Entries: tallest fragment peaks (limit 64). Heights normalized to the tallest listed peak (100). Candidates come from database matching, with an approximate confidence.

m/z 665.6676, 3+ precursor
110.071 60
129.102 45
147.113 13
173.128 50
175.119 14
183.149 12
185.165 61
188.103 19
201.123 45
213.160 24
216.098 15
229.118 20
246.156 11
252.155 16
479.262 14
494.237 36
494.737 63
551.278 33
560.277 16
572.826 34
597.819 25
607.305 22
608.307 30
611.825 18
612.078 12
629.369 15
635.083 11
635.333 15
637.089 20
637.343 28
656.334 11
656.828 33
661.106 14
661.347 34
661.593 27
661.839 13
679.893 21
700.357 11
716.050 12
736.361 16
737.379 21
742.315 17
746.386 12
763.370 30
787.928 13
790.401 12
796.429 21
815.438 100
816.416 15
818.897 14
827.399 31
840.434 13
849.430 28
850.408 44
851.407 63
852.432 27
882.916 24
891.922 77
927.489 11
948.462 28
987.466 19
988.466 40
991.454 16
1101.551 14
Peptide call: VLEQTDDVRFVMAGTGEK
How sure: 0.90
Next best: n/a
Modified residues: none | Molecular formula: C85H139N23O30S | Theoretical neutral mass: 1993.9779 Da | Share of listed intensity explained: 22% | Cleavages seen: 6 of 17 | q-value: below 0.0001 | Measured neutral mass: 1993.981 Da | Order not fixed by the main ion series: T5-D7, V8-E17
Fragment matches:
110.071 60 ?
129.102 45 y1-H2O
147.113 13 y1
173.128 50 ?
175.119 14 ?
183.149 12 ?
185.165 61 a2
188.103 19 ?
201.123 45 ?
213.160 24 b2
216.098 15 int. GTG
229.118 20 ?
246.156 11 ?
252.155 16 ?
479.262 14 ?
494.237 36 ?
494.737 63 ?
551.278 33 ?
560.277 16 ?
572.826 34 ?
597.819 25 y11++
607.305 22 ?
608.307 30 ?
611.825 18 ?
612.078 12 ?
629.369 15 ?
635.083 11 ?
635.333 15 ?
637.089 20 ?
637.343 28 ?
656.334 11 ?
656.828 33 ?
661.106 14 ?
661.347 34 ?
661.593 27 ?
661.839 13 ?
679.893 21 ?
700.357 11 ?
716.050 12 ?
736.361 16 ?
737.379 21 ?
742.315 17 ?
746.386 12 ?
763.370 30 y14++
787.928 13 ?
790.401 12 ?
796.429 21 ?
815.438 100 ?
816.416 15 ?
818.897 14 ?
827.399 31 y15++
840.434 13 ?
849.430 28 ?
850.408 44 ?
851.407 63 ?
852.432 27 ?
882.916 24 y16-H2O++
891.922 77 y16++
927.489 11 ?
948.462 28 y17++
987.466 19 ?
988.466 40 ?
991.454 16 ?
1101.551 14 ?

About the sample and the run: Derived from Akkermansia muciniphila ATCC BAA-835. Conditions of this sample: strain: MucT (ATCC BAA-835); material: cells; medium: basal medium; treatment: vehicle control; time: 12 h. The protease used was trypsin. The mass spectrometer used was Orbitrap Exploris 480, with HCD as the fragmentation method.